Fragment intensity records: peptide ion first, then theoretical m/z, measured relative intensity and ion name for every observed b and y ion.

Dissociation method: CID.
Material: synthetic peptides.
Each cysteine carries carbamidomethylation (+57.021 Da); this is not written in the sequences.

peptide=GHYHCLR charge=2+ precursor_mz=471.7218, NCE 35
175.12 (12) (y1)
195.09 (51) (b2)
288.20 (8) (y2)
328.12 (3) (b5^2)
358.15 (49) (b3)
374.68 (12) (y5^2)
443.21 (48) (y6^2)
448.23 (24) (y3)
495.21 (7) (b4)
585.29 (78) (y4)
655.24 (5) (b5)
748.36 (100) (y5)
768.32 (10) (b6)

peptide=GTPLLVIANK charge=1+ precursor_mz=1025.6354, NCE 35
332.19 (9) (y3)
369.21 (6) (b4)
445.28 (73) (y4)
482.30 (32) (b5)
544.35 (35) (y5)
581.37 (86) (b6)
657.43 (24) (y6)
694.45 (39) (b7)
765.49 (41) (b8)
867.57 (100) (y8)
879.53 (17) (b9)

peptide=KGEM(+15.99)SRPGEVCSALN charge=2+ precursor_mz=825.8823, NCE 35
564.24 (3) (y5)
624.28 (5) (b11^2)
663.31 (4) (y6)
667.79 (5) (b12^2)
668.80 (2) (y12^2)
703.31 (28) (b13^2)
705.33 (12) (b6)
733.32 (1) (y13^2)
759.86 (100) (b14^2)
761.83 (8) (y14^2)
946.43 (12) (y9)
988.45 (6) (b9)
1087.52 (5) (b10)
1102.53 (2) (y10)
1189.56 (2) (y11)
1336.60 (2) (y12)
1522.66 (2) (y14)

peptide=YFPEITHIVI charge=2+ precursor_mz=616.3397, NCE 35
231.17 (2) (y2)
311.14 (14) (b2)
461.27 (70) (y8^2)
481.31 (2) (y4)
501.26 (11) (b8^2)
534.81 (3) (y9^2)
537.23 (35) (b4)
550.79 (100) (b9^2)
582.36 (3) (y5)
650.32 (2) (b5)
695.45 (2) (y6)
751.37 (1) (b6)
824.49 (1) (y7)
888.43 (2) (b7)
921.54 (41) (y8)
1001.51 (12) (b8)
1100.58 (14) (b9)

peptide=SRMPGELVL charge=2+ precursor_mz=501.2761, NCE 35
231.17 (3) (y2)
375.18 (2) (b3)
386.19 (4) (b7^2)
435.73 (100) (b8^2)
457.76 (1) (y8^2)
473.30 (3) (y4)
627.37 (2) (y6)
658.30 (2) (b6)
771.38 (11) (b7)
870.45 (8) (b8)

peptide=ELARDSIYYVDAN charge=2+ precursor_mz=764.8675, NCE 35
319.12 (18) (y3)
418.19 (19) (y4)
470.27 (5) (b4)
556.27 (29) (b9^2)
581.26 (40) (y5)
585.30 (7) (b5)
605.81 (77) (b10^2)
608.29 (4) (y10^2)
643.80 (2) (y11^2)
663.32 (91) (b11^2)
672.33 (8) (b6)
698.84 (79) (b12^2)
700.35 (10) (y12^2)
744.32 (43) (y6)
785.42 (86) (b7)
948.48 (81) (b8)
1111.54 (94) (b9)
1210.61 (100) (b10)
1215.56 (2) (y10)
1325.64 (12) (b11)

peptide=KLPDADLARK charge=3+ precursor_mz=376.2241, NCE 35
242.19 (3) (b2)
244.17 (39) (y4^2)
301.68 (4) (y5^2)
303.21 (2) (y2)
337.20 (41) (y6^2)
394.72 (2) (y7^2)
443.24 (100) (y8^2)
454.27 (9) (b4)
487.34 (6) (y4)
490.78 (4) (b9^2)
499.79 (45) (y9^2)
602.36 (2) (y5)
640.33 (8) (b6)
673.40 (3) (y6)
788.43 (1) (y7)

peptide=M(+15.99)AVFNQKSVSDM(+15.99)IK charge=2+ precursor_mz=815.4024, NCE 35
318.15 (44) (b3)
407.23 (41) (y3)
465.22 (9) (b4)
522.26 (15) (y4)
579.26 (9) (b5)
583.30 (9) (y10^2)
609.29 (59) (y5)
612.29 (6) (b11^2)
656.83 (50) (y11^2)
685.81 (21) (b12^2)
706.37 (59) (y12^2)
707.32 (18) (b6)
708.36 (29) (y6)
741.88 (6) (y13^2)
742.35 (32) (b13^2)
795.39 (100) (y7)
835.41 (12) (b7)
922.45 (12) (b8)
923.49 (53) (y8)
1021.51 (26) (b9)
1051.55 (24) (y9)
1108.55 (9) (b10)
1165.59 (50) (y10)
1223.57 (47) (b11)
1312.66 (56) (y11)
1370.61 (3) (b12)
1411.72 (6) (y12)
1483.69 (9) (b13)

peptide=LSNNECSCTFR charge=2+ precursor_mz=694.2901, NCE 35
315.17 (2) (b3)
322.19 (15) (y2)
423.24 (24) (y3)
429.21 (6) (b4)
537.21 (6) (y8^2)
558.25 (20) (b5)
583.27 (29) (y4)
594.23 (55) (y9^2)
637.75 (33) (y10^2)
670.30 (54) (y5)
718.28 (4) (b6)
805.31 (3) (b7)
830.33 (100) (y6)
959.37 (36) (y7)
965.35 (3) (b8)
1066.39 (3) (b9)
1073.41 (24) (y8)
1187.46 (9) (y9)
1213.46 (4) (b10)
1274.49 (3) (y10)

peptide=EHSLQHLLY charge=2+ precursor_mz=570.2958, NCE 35
182.08 (7) (y1)
267.11 (11) (b2)
295.17 (20) (y2)
366.67 (7) (b6^2)
423.22 (37) (b7^2)
479.76 (100) (b8^2)
505.77 (7) (y8^2)
545.31 (9) (y4)
595.28 (4) (b5)
673.37 (4) (y5)
732.34 (7) (b6)
786.45 (4) (y6)
845.43 (22) (b7)
873.48 (24) (y7)
958.51 (4) (b8)

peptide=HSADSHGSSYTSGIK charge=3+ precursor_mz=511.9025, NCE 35
225.10 (22) (b2)
249.60 (2) (b5^2)
296.14 (3) (b3)
317.22 (3) (y3)
318.13 (37) (b6^2)
346.64 (18) (b7^2)
378.20 (8) (y7^2)
390.16 (18) (b8^2)
404.25 (5) (y4)
411.16 (72) (b4)
421.72 (2) (y8^2)
433.67 (11) (b9^2)
450.23 (5) (y9^2)
498.19 (20) (b5)
505.30 (18) (y5)
518.76 (8) (y10^2)
562.27 (100) (y11^2)
565.73 (6) (b11^2)
609.24 (5) (b12^2)
619.79 (15) (y12^2)
635.25 (5) (b6)
637.76 (23) (b13^2)
655.30 (38) (y13^2)
668.36 (14) (y6)
692.27 (9) (b7)
694.30 (22) (b14^2)
698.82 (74) (y14^2)
755.39 (20) (y7)
779.31 (12) (b8)
842.43 (22) (y8)
899.45 (68) (y9)

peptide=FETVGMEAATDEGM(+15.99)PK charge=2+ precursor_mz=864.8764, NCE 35
244.17 (4) (y2)
277.12 (8) (b2)
378.17 (11) (b3)
391.20 (8) (y3)
432.69 (1) (y8^2)
448.22 (15) (y4)
477.23 (4) (b4)
532.73 (2) (y10^2)
534.26 (3) (b5)
577.27 (23) (y5)
626.76 (3) (y12^2)
665.30 (9) (b6)
676.30 (12) (y13^2)
692.29 (38) (y6)
726.82 (33) (y14^2)
791.34 (3) (y15^2)
793.34 (71) (y7)
794.34 (35) (b7)
935.41 (82) (y9)
936.41 (39) (b9)
1037.46 (11) (b10)
1064.46 (72) (y10)
1152.49 (12) (b11)
1195.50 (30) (y11)
1252.52 (100) (y12)
1281.53 (8) (b12)
1338.55 (9) (b13)
1351.59 (16) (y13)
1452.63 (8) (y14)
1485.59 (36) (b14)

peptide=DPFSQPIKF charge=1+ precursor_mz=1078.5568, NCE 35
360.16 (1) (b3)
504.32 (11) (y4)
575.25 (5) (b5)
719.41 (6) (y6)
785.38 (5) (b7)
866.48 (4) (y7)
913.48 (2) (b8)
963.53 (100) (y8)